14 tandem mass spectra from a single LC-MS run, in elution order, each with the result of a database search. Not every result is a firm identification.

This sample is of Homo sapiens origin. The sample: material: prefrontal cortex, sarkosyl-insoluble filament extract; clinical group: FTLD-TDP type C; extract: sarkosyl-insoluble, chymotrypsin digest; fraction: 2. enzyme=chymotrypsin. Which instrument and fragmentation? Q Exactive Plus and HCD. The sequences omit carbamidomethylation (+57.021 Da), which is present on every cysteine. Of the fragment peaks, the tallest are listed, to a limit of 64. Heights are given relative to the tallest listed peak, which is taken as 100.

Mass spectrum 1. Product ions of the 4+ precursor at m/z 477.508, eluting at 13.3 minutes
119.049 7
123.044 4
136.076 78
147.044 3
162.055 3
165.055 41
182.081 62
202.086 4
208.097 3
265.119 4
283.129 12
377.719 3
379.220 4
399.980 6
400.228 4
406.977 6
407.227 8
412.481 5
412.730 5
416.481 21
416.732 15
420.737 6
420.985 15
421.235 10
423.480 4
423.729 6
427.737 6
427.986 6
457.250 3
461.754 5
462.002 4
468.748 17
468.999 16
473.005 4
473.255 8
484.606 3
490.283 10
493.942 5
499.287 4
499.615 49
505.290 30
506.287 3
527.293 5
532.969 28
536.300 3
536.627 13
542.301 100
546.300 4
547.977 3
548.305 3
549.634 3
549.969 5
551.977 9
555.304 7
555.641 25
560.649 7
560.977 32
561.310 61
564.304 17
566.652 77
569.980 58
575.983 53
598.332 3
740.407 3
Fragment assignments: 182.081 = y1+ +Y, 283.129 = y2+ +T, 598.332 = b5+, 377.719 = b6++ +R, 506.287 = b8++ +KE, 499.615 = b12+++, 542.301 = b13+++ +Q, 575.983 = b14+++ +T, 265.119 = y2-H2O+, 740.407 = b12-NH3++, 473.005 = prec-H2O++++, 473.255 = prec-NH3++++, 136.076 = Y immonium
Best hit: RSKPERKERISEQTY (99%)
Elemental formula: C80H135N27O27 | Explained intensity: 37% | Source protein: Syntaxin-binding protein 1 (STXBP1, P61764) | Species: Homo sapiens | Residues whose order the peaks leave open: R1-E5, K7-E8, R9-E12

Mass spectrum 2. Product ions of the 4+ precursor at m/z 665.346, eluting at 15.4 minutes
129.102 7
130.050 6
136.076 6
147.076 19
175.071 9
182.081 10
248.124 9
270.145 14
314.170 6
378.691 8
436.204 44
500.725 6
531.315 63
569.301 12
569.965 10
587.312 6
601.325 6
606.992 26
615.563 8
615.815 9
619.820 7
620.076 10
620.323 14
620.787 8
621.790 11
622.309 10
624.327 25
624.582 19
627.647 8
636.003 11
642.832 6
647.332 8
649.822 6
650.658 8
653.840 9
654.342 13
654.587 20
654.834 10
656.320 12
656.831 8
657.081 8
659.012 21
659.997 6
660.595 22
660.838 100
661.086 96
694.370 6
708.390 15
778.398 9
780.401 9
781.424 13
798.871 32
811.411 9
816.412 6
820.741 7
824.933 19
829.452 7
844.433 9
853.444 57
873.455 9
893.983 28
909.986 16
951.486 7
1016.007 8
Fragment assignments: 182.081 = y1+ +Y, 531.315 = y9++, 708.390 = y12++ +PQE, 829.452 = y14++ +NK, 893.983 = y15++ +E, 951.486 = y16++ +D, 1016.007 = y17++ +E, 647.332 = y21++++, 314.170 = b5++, 378.691 = b6++ +E, 436.204 = b7++ +D, 500.725 = b8++ +E, 621.790 = b10++ +NK, 798.871 = b13++ +PQE, 627.647 = b15+++ +KR, 659.997 = b16+++ +P, 660.595 = prec-H2O++++, 660.838 = prec-NH3++++, 136.076 = Y immonium, 661.086 = prec-NH3++++ 13C
Best hit: ARRNEEDENKPQEKRPRAVTAY via the M+1 peak (90%)
Elemental formula: C110H181N39O38 | Explained intensity: 48% | Source protein: Uncharacterized protein KIAA0513 (KIAA0513, O60268) | Species: Homo sapiens | Residues whose order the peaks leave open: R2-E5, N9-K10, P11-E13, K14-R15, R17-A21

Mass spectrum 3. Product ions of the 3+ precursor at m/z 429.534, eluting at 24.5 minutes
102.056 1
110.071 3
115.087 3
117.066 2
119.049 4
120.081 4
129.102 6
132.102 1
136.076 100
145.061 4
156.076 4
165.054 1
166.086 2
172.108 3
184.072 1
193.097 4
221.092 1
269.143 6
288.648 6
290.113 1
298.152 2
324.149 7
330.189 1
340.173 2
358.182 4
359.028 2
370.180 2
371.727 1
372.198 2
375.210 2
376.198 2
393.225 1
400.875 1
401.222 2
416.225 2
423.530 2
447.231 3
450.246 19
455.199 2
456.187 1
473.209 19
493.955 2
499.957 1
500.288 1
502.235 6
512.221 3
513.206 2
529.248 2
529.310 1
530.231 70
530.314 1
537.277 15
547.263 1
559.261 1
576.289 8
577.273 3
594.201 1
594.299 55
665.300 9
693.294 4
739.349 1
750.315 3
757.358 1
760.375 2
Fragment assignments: 166.086 = y1+ +F, 393.225 = y3+ +R[Methyl]G, 450.246 = y4+ +G, 537.277 = y5+ +S, 269.143 = y5++, 594.299 = y6+ +G, 757.358 = y7+ +Y, 358.182 = b4+, 473.209 = b5+ +D, 530.231 = b6+ +G, 693.294 = b7+ +Y, 750.315 = b8+ +G, 376.198 = y3-NH3+, 576.289 = y6-H2O+, 577.273 = y6-NH3+, 288.648 = y6-H2O++, 739.349 = y7-H2O+, 370.180 = y7-H2O++, 340.173 = b4-H2O+, 455.199 = b5-H2O+, 456.187 = b5-NH3+, 512.221 = b6-H2O+, 513.206 = b6-NH3+, 330.189 = a4+, 502.235 = a6+, 665.300 = a7+, 423.530 = prec-H2O+++, 117.066 = internal GS-CO, 145.061 = internal GS, 193.097 = internal GY-CO, 221.092 = internal GY, 372.198 = internal GSGR[Methyl], 120.081 = F immonium, 136.076 = Y immonium
Best hit: RGGSDGYGSGR[Methyl]GF (85%)
Elemental formula: C53H79N19O19 | Explained intensity: 85% | Source protein: Heterogeneous nuclear ribonucleoproteins A2/B1 (HNRNPA2B1, P22626) | Species: Homo sapiens | Residues whose order the peaks leave open: R1-S4, R11-G12

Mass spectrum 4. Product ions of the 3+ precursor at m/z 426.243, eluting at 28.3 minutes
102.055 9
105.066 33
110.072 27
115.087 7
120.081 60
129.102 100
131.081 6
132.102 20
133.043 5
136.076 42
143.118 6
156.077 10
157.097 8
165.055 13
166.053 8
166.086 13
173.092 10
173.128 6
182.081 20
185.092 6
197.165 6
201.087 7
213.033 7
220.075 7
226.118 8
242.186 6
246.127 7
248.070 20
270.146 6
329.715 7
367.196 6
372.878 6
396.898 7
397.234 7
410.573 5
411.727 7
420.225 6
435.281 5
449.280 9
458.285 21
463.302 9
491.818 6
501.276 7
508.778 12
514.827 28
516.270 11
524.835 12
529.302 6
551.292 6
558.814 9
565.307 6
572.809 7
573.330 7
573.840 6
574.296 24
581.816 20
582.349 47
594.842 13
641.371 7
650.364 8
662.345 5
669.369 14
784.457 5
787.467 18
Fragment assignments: 132.102 = y1+ +L, 329.715 = y5++, 787.467 = y6+ +E, 458.285 = y7++ +K, 514.827 = y8++ +L, 594.842 = y9++ +C, 396.898 = y9+++, 248.070 = b2+ +SC, 516.270 = b8++, 572.809 = b9++ +I, 449.280 = y7-H2O++, 220.075 = a2+, 102.055 = E immonium, 133.043 = C(cam) immonium, 397.234 = y9+++ 13C
Best hit: SCLKEERKIL via the M+1 peak (99%)
Elemental formula: C54H98N16O17S | Explained intensity: 22% | Source protein: Signal transducer and activator of transcription 1-alpha/beta (STAT1, P42224) | Species: Homo sapiens | Residues whose order the peaks leave open: E6-K8

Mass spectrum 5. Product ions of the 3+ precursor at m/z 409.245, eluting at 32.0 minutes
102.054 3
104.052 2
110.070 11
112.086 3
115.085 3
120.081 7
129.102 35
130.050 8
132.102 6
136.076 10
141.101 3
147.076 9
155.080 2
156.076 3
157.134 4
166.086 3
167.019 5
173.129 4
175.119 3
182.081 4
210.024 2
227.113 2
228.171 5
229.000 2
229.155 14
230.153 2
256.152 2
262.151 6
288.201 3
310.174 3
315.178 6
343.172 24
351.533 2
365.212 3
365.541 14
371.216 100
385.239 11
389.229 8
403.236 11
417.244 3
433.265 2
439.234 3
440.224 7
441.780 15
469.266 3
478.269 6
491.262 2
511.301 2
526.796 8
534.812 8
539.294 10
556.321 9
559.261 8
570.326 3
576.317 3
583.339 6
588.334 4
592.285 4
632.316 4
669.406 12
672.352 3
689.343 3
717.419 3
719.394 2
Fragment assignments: 132.102 = y1+ +L, 288.201 = y2+ +R, 417.244 = y3+ +E, 441.780 = y7++, 534.812 = y9++ +GE, 343.172 = b3+ +RGE, 440.224 = b4+ +P, 539.294 = b5+ +V, 469.266 = b8++ +IRE, 556.321 = y4-NH3+, 669.406 = y5-NH3+, 433.265 = y7-NH3++, 315.178 = a3+, 511.301 = a5+, 403.236 = prec-NH3+++, 102.054 = E immonium, 112.086 = R-NH3 immonium
Best hit: RGEPVIRERL via the M+1 peak (99%)
Elemental formula: C52H93N19O15 | Explained intensity: 26% | Source protein: E3 ubiquitin-protein ligase HUWE1 (HUWE1, Q7Z6Z7) | Species: Homo sapiens | Residues whose order the peaks leave open: G2-E3, I6-R7

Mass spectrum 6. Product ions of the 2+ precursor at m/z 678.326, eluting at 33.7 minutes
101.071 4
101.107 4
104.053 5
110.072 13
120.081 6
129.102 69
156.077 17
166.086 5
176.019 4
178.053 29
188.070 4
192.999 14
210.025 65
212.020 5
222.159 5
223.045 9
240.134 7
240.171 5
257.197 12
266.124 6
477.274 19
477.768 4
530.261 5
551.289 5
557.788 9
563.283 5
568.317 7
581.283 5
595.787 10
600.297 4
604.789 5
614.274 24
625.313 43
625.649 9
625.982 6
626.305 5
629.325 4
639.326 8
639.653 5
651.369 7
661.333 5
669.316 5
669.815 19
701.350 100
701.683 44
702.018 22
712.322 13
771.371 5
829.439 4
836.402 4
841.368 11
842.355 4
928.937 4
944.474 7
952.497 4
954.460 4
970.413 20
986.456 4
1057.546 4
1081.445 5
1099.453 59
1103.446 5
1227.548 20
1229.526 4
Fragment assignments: 166.086 = y1+ +F, 581.283 = y4+ +RQM, 712.322 = y5+ +M, 841.368 = y6+ +E, 970.413 = y7+ +E, 1099.453 = y8+ +E, 1227.548 = y9+ +K, 614.274 = y9++, 257.197 = b2+ +KK, 530.261 = b8++, 595.787 = b9++ +M, 1081.445 = y8-H2O+, 240.171 = b2-NH3+, 626.305 = b5-H2O+, 101.107 = a1+, 669.316 = prec-H2O++, 669.815 = prec-NH3++, 101.071 = Q immonium, 104.053 = M immonium, 120.081 = F immonium
Best hit: KKEEEMRQMF (99%)
Elemental formula: C57H94N16O18S2 | Explained intensity: 28% | Residues whose order the peaks leave open: R7-Q8

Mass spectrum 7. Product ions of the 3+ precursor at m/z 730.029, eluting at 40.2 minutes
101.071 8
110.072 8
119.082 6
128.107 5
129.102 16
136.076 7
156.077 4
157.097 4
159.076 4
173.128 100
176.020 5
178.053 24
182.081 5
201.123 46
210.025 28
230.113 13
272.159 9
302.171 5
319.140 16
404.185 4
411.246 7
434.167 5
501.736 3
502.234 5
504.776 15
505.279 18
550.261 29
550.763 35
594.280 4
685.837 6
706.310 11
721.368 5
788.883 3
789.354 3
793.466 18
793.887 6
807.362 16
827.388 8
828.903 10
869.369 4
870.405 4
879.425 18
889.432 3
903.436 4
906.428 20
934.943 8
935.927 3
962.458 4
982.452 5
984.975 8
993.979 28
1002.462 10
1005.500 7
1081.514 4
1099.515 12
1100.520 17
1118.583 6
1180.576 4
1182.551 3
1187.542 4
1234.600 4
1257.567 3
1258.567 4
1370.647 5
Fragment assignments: 182.081 = y1+ +Y, 319.140 = y2+ +H, 434.167 = y3+ +D, 706.310 = y6+ +GSK, 807.362 = y7+ +T, 404.185 = y7++, 906.428 = y8+ +V, 1005.500 = y9+ +V, 1118.583 = y10+ +L, 685.837 = y12++ +HD, 828.903 = y15++ +ASQ, 879.425 = y16++ +T, 993.979 = y18++ +TQ, 201.123 = b2+ +TV, 302.171 = b3+ +T, 789.354 = y7-H2O+, 934.943 = y17-NH3++, 984.975 = y18-H2O++, 173.128 = a2+, 159.076 = internal AS, 230.113 = internal TQ, 101.071 = Q immonium, 110.072 = H immonium, 136.076 = Y immonium
Best hit: TVTQTASQHDLVVTGSKDHY via the M+1 peak (99%)
Elemental formula: C93H147N27O34 | Explained intensity: 50% | Source protein: Kinesin-like protein KIF21B (KIF21B, O75037) | Species: Homo sapiens | Residues whose order the peaks leave open: T1-V2, A6-Q8, H9-D10, G15-K17

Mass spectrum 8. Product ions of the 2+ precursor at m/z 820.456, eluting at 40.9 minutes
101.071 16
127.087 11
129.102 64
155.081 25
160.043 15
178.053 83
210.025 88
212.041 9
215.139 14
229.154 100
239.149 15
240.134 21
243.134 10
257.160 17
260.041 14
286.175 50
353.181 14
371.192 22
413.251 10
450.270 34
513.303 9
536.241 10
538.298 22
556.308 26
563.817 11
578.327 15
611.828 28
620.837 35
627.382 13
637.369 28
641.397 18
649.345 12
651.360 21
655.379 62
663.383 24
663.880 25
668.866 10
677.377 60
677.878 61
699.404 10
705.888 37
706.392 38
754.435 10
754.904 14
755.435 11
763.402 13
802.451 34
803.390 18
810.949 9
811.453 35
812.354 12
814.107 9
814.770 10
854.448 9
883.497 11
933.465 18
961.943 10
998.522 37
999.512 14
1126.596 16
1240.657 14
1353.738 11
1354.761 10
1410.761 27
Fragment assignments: 229.154 = y2+ +PL, 286.175 = y3+ +G, 513.303 = y5+ +NI, 641.397 = y6+ +K, 243.134 = b2+ +LE, 655.379 = b6+, 883.497 = b8+ +VE, 998.522 = b9+ +D, 563.817 = b10++ +K, 1240.657 = b11+ +N, 620.837 = b11++, 1353.738 = b12+ +I, 677.377 = b12++, 1410.761 = b13+ +G, 705.888 = b13++, 754.904 = y14-NH3++, 637.369 = b6-H2O+, 611.828 = b11-H2O++, 668.866 = b12-NH3++, 215.139 = a2+, 810.949 = prec-H2O++, 811.453 = prec-NH3++, 127.087 = internal GP-CO, 155.081 = internal GP, 413.251 = internal KNIG, 677.878 = b12++ 13C, 706.392 = b13++ 13C
Best hit: LEGKRAVEDKNIGPL via the M+1 peak (90%)
Elemental formula: C71H123N21O23 | Explained intensity: 50% | Source protein: NADH-ubiquinone oxidoreductase 75 kDa subunit, mitochondrial (NDUFS1, P28331) | Species: Homo sapiens | Residues whose order the peaks leave open: L1-E2, G3-A6, V7-E8, P14-L15

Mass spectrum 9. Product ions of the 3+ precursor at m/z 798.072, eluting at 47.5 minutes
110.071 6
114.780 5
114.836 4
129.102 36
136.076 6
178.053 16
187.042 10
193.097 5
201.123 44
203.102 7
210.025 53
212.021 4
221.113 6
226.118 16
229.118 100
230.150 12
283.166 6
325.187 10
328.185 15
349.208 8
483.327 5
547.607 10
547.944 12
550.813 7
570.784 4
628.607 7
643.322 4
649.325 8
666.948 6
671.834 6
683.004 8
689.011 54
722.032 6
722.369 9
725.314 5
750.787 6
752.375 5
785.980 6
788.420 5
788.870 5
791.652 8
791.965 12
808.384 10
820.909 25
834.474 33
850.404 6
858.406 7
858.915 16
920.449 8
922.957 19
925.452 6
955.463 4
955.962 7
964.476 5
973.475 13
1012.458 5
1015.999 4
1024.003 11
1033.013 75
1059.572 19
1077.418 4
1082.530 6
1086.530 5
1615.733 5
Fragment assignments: 221.113 = y2+ +TT, 349.208 = y3+ +K, 1012.458 = y9+, 570.784 = y10++ +K, 920.449 = y16++, 1033.013 = y18++ +PQ, 689.011 = y18+++, 722.032 = y19+++ +V, 229.118 = b2+ +DL, 328.185 = b3+ +V, 203.102 = y2-H2O+, 1024.003 = y18-H2O++, 201.123 = a2+, 325.187 = internal VPQ, 722.369 = y19+++ 13C
Best hit: DLVPQVKQQTDKSSDCITKTT (90%)
Elemental formula: C99H170N28O38S | Explained intensity: 42% | Source protein: Reticulon-3 (RTN3, O95197) | Species: Homo sapiens | Residues whose order the peaks leave open: D1-L2, P4-Q5, V6-D11, S13-T18

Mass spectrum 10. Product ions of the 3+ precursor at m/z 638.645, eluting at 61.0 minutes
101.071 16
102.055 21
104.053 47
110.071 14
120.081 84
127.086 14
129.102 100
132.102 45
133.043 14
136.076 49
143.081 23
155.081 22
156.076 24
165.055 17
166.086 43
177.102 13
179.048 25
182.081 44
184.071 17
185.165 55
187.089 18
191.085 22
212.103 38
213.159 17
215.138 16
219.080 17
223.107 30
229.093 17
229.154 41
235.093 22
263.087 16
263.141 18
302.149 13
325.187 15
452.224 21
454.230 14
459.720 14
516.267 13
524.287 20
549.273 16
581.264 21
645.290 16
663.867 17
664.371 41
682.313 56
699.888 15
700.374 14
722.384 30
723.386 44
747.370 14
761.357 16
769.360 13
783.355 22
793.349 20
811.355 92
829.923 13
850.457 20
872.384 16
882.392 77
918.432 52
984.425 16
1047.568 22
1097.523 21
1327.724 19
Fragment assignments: 182.081 = y1+ +Y, 452.224 = y3+ +NR, 581.264 = y4+ +E, 682.313 = y5+ +T, 811.355 = y6+ +E, 882.392 = y7+ +A, 219.080 = b2+ +SM, 747.370 = b7+, 918.432 = b9+ +GN, 459.720 = b9++, 793.349 = y6-H2O+, 191.085 = a2+, 102.055 = E immonium, 104.053 = M immonium, 136.076 = Y immonium
Best hit: SMKASLEGNLAETENRY via the M+1 peak (90%)
Elemental formula: C79H129N23O30S | Explained intensity: 32% | Source protein: Keratin, type I cytoskeletal 17 (KRT17, Q04695) | Species: Homo sapiens | Residues whose order the peaks leave open: S1-M2, K3-E7, G8-N9, N15-R16

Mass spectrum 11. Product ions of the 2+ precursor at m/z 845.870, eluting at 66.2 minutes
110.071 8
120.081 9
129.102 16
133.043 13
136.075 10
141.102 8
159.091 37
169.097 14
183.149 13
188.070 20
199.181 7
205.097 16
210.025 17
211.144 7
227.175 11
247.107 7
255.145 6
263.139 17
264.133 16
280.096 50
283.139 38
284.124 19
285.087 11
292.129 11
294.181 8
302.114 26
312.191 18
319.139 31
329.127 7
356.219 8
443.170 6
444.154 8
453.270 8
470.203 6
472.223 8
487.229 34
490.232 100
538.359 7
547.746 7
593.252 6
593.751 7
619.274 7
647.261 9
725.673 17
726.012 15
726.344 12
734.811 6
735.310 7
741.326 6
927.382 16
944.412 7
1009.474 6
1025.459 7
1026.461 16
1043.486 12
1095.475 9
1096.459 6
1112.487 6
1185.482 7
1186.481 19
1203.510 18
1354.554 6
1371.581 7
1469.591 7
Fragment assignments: 205.097 = y1+ +W, 319.139 = y2+ +N, 487.229 = y4+ +PA, 647.261 = y5+ +C, 292.129 = b2+ +QY, 944.412 = b8+, 1043.486 = b9+ +V, 1203.510 = b10+ +C, 302.114 = y2-NH3+, 470.203 = y4-NH3+, 741.326 = b6-NH3+, 927.382 = b8-NH3+, 1025.459 = b9-H2O+, 1026.461 = b9-NH3+, 1186.481 = b10-NH3+, 593.252 = b10-H2O++, 593.751 = b10-NH3++, 734.811 = b13-NH3++, 264.133 = a2+, 283.139 = internal PAN, 329.127 = internal CPA, 443.170 = internal CPAN, 110.071 = H immonium, 133.043 = C(cam) immonium, 136.075 = Y immonium, 159.091 = W immonium, 735.310 = b13-NH3++ 13C
Best hit: QYVETHGEVCPANW via the M+1 peak (90%)
Elemental formula: C74H104N20O24S | Explained intensity: 44% | Source protein: Thioredoxin-dependent peroxide reductase, mitochondrial (PRDX3, P30048) | Species: Homo sapiens | Residues whose order the peaks leave open: Q1-Y2, V3-E8, P11-A12

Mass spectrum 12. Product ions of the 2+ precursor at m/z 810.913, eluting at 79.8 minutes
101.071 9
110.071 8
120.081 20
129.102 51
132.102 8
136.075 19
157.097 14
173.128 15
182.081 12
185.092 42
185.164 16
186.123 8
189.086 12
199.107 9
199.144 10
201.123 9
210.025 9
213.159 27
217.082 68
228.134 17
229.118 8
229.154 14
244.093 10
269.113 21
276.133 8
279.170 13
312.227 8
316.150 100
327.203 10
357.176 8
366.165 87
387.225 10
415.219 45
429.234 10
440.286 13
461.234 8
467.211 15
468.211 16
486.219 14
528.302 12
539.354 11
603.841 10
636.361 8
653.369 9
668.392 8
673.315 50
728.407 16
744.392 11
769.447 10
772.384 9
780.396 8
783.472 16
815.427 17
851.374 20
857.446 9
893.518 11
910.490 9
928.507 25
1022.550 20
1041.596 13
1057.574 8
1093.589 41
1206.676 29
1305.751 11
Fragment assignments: 182.081 = y1+ +Y, 269.113 = y2+ +S, 366.165 = y3+ +P, 467.211 = y4+ +T, 851.374 = y8+, 213.159 = b2+ +IV, 312.227 = b3+ +V, 440.286 = b4+ +Q, 539.354 = b5+ +V, 668.392 = b6+ +E, 769.447 = b7+ +T, 185.164 = a2+, 327.203 = internal VVQ, 357.176 = internal QVE, 486.219 = internal PGTET, 101.071 = Q immonium, 136.075 = Y immonium
Best hit: IVVQVETPGTETPSY via the M+1 peak (99%)
Elemental formula: C72H114N16O26 | Explained intensity: 26% | Source protein: Rap1 GTPase-activating protein 2 (RAP1GAP2, Q684P5) | Species: Homo sapiens | Residues whose order the peaks leave open: I1-V2, P8-E11

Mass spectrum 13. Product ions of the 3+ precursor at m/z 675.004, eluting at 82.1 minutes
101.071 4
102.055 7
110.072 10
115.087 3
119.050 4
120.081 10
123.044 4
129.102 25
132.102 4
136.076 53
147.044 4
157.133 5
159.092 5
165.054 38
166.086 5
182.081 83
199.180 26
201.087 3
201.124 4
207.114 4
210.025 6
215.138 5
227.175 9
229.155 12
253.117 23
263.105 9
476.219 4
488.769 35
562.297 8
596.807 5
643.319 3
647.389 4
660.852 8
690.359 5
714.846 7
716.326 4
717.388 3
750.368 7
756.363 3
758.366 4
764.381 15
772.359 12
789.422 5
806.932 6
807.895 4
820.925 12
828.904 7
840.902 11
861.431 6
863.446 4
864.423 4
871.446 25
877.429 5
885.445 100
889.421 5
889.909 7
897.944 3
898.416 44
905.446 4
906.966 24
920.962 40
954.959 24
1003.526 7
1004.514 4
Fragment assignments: 182.081 = y1+ +Y, 253.117 = y2+ +A, 840.902 = y13++, 898.416 = y14++ +D, 954.959 = y15++ +L, 227.175 = b2+ +IL, 643.319 = b10++, 764.381 = b12++ +LE, 820.925 = b13++ +L, 885.445 = b14++ +E, 920.962 = b15++ +A, 889.909 = y14-NH3++, 199.180 = a2+, 201.087 = internal EA, 102.055 = E immonium, 136.076 = Y immonium
Best hit: ILDCVERNERLELEAY via the M+1 peak (99%)
Elemental formula: C86H140N24O30S | Explained intensity: 55% | Source protein: Telomeric repeat-binding factor 2-interacting protein 1 (TERF2IP, Q9NYB0) | Species: Homo sapiens | Residues whose order the peaks leave open: C4-R10, L11-E12

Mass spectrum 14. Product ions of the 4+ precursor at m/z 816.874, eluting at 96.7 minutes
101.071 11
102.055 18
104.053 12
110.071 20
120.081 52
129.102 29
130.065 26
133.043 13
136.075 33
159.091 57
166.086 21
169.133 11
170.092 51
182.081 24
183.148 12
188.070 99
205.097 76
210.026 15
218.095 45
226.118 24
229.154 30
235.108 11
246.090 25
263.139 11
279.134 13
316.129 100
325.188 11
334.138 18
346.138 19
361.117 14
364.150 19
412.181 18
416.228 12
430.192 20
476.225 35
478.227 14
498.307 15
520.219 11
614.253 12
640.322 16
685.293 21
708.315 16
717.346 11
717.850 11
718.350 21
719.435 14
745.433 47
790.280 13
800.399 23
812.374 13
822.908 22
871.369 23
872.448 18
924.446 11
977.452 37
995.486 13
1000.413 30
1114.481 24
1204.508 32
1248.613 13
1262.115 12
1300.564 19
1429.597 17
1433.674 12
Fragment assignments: 166.086 = y1+ +F, 416.228 = y3+ +HI, 718.350 = y6+ +NST, 977.452 = y8+ +CV, 1262.115 = y23++, 246.090 = b2+ +NM, 361.117 = b3+ +D, 800.399 = y7-NH3+, 218.095 = a2+, 102.055 = E immonium, 104.053 = M immonium, 110.071 = H immonium, 120.081 = F immonium, 133.043 = C(cam) immonium
Best hit: NMDTFMPVGEMKGHDSPINAICVNSTHIF via the M+2 peak (70%); or NMDTFMPVGEMKGHDSPIN[Deamidated]AICVNSTHIF via the M+1 peak (15%)
The extra dalton could be deamidation or an isotope peak.
Source protein: Kinesin-like protein KIF21A (KIF21A, Q7Z4S6) | Species: Homo sapiens